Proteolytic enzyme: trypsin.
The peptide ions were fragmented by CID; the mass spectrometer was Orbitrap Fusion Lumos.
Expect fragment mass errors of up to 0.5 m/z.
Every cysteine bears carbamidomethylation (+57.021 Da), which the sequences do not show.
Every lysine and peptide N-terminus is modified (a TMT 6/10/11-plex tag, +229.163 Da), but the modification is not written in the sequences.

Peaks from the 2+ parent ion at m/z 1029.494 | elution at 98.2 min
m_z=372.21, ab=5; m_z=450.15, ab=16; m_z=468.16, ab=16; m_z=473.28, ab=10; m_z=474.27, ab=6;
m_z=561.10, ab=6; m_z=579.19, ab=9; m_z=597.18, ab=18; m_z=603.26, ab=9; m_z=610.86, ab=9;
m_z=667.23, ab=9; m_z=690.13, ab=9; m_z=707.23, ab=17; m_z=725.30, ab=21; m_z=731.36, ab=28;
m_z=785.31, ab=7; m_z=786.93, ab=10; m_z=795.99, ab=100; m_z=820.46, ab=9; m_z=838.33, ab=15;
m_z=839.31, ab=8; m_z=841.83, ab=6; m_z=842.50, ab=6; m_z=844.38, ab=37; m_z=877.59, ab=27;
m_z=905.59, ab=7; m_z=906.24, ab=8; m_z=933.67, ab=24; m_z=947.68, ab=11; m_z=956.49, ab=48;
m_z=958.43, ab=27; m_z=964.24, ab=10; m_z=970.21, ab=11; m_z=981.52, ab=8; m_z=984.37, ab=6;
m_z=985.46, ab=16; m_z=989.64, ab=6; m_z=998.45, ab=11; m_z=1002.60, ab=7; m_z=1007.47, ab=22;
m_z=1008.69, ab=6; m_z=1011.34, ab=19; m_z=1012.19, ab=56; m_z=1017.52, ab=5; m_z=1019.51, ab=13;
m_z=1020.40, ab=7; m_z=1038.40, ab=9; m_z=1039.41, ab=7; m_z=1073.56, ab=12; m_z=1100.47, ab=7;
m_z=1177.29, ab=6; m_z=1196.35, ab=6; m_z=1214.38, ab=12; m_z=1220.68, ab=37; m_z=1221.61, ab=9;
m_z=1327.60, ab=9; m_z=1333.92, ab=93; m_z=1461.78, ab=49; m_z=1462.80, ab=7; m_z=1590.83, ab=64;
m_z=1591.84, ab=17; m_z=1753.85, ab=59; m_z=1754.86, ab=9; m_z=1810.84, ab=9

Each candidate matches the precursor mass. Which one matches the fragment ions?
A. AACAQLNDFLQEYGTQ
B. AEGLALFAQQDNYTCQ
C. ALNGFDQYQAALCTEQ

A (AACAQLNDFLQEYGTQ).

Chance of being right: 99%
Peak labels:
mz,ion
468.16,y4
597.18,y5
725.30,y6
838.33,y7
985.46,y8
1100.47,y9
1214.38,y10
1327.60,y11
372.21,b2
603.26,b4
731.36,b5
844.38,b6
958.43,b7
1073.56,b8
1220.68,b9
1333.92,b10
1461.78,b11
1590.83,b12
1753.85,b13
1810.84,b14
450.15,y4-H2O
579.19,y5-H2O
707.23,y6-H2O
820.46,y7-H2O
1196.35,y10-H2O
839.31,y7 M+1
1221.61,b9 M+1
1462.80,b11 M+1
1591.84,b12 M+1
1754.86,b13 M+1